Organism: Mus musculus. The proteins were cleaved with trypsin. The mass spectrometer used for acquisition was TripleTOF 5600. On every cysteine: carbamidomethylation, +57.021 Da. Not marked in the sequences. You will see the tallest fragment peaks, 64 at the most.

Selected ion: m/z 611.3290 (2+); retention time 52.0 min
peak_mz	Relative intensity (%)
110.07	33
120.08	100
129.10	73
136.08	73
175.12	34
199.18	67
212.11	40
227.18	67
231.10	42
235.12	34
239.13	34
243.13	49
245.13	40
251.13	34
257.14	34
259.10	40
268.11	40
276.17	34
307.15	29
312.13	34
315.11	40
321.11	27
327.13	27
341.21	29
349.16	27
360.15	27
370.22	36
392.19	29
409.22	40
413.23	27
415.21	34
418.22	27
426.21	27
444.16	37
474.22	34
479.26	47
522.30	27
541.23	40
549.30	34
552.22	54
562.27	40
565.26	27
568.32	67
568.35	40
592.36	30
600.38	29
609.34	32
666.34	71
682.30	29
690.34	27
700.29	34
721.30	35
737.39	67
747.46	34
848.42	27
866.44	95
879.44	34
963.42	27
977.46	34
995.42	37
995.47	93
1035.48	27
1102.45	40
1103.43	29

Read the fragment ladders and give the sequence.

The neutral mass of the precursor (m/z 611.3290, 2+) is 1220.643 Da.

y ladder from the C-terminus, baseline water + proton = 19.018:
y1 175.12: +156.10 = R
y3 409.22: +234.10 = a gap that fits A + Y, or F + S, or H + P (order open)
y4 522.30: +113.08 = L/I
y5 609.34: +87.04 = S
y 737.39: +128.05 = a gap that fits Q, or A + G (order open)
y 866.44: +129.05 = E
y 995.47: +129.03 = E
Mass difference, last y ion to MH+: 226.18 = a gap consistent with L/I + L/I

Together the steps give <226.18>EE<128.05>SL<234.10>R, with each open stretch written as its mass. I and L are not distinguished.

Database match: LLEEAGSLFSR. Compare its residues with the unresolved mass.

LL accounts for the 226.18 gap (calc. 226.168).
AG accounts for the 128.05 gap (calc. 128.059).
FS accounts for the 234.10 gap (calc. 234.100).
Calculated mass 1220.640 Da; observed 1220.643 Da.

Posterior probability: 99%
Labelled peaks: 175.12 y1, 409.22 y3, 522.30 y4, 609.34 y5, 737.39 y7, 866.44 y8, 995.47 y9, 227.18 b2, 245.13 y2-17, 392.19 y3-17, 848.42 y8-18, 977.46 y9-18, 199.18 a2